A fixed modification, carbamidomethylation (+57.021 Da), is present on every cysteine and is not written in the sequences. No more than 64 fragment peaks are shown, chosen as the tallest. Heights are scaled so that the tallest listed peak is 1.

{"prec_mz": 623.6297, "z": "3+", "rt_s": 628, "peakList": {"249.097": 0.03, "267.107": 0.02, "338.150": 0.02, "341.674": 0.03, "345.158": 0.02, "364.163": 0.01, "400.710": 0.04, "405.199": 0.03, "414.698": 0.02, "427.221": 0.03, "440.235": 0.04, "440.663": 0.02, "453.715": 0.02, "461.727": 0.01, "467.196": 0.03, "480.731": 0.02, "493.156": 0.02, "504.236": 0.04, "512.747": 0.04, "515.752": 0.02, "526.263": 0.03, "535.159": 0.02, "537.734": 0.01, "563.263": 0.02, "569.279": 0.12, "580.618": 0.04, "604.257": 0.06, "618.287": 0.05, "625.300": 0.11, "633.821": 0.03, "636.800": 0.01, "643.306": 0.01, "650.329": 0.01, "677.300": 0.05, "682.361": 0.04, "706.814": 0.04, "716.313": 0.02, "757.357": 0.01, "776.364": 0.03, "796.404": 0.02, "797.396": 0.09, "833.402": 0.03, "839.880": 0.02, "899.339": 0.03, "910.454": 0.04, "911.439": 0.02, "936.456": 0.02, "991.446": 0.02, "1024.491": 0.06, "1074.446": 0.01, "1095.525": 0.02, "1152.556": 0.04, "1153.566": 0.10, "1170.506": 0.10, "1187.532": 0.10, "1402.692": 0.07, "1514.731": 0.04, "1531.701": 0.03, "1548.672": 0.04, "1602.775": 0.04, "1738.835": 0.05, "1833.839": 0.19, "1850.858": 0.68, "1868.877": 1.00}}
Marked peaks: 440.24 y3 +HQR, 569.28 y4 +E, 682.36 y5 +I, 796.40 y6 +N, 427.22 y7++ +G, 910.45 y8 +G, 1024.49 y9 +N, 512.75 y9++, 1095.53 y10 +A, 1152.56 y11 +G, 1402.69 y13 +HI, 1602.78 y15 +AE, 580.62 y16+++ +H, 267.11 b2 +EH, 338.15 b3 +A, 467.20 b4 +E, 604.26 b5 +H, 1187.53 b12, 504.24 y9-NH3++, 1514.73 y14-NH3, 757.36 y14-H2O++, 249.10 b2-H2O, 1170.51 b12-NH3, 706.81 b14-NH3++, 1548.67 b15-H2O, 1868.88 precursor
Hits:
1. EHAEHIGANGGNIEHQR, 99%
Elemental formula: C76H117N29O27 | Calculated monoisotopic mass: 1867.8674 Da | Matched intensity: 52% | Backbone bonds with an ion: 14 of 16 | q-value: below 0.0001

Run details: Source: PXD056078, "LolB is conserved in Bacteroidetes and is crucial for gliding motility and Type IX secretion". Sample from Flavobacterium johnsoniae. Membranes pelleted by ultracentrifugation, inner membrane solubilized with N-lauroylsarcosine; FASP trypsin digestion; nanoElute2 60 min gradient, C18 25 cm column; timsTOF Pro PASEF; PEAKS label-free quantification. The proteins had been digested by trypsin. MS instrument: timsTOF Pro.